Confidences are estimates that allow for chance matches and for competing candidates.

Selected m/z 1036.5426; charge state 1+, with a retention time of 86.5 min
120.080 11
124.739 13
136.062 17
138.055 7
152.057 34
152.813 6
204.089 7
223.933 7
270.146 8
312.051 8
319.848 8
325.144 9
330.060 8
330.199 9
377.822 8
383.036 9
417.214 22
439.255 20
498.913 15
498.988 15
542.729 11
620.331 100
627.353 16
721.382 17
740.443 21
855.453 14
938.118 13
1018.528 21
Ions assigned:
620.331  y5+
721.382  y6+ +T
417.214  b4+
627.353  b6+ +PL
740.443  b7+ +L
855.453  b8+ +D
1018.528  p-H2O+
270.146  int(PAT)
439.255  int(PLLD)
120.080  imm. F
Peptide candidates:
1) FPATPLLDY (98%)
Formula: C51H73N9O14
Calculated monoisotopic mass: 1035.5277 Da
Bonds covered: 5 of 8
Source protein: ATP-citrate synthase (ACLY, P53396)
Location: 998-1006
Species: Homo sapiens

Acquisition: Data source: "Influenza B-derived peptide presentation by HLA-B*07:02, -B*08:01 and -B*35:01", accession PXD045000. The origin of the sample is Homo sapiens. Sample conditions: strain: C1R.B*35:01; material: B-lymphoblastoid cells; genotype: transfected with HLA-B*35:01; treatment: uninfected; extract: HLA class I peptides immunopurified with W6/32 antibody; fraction: pool 2. These peptides were analyzed without prior protease digestion. Data acquired on Q Exactive.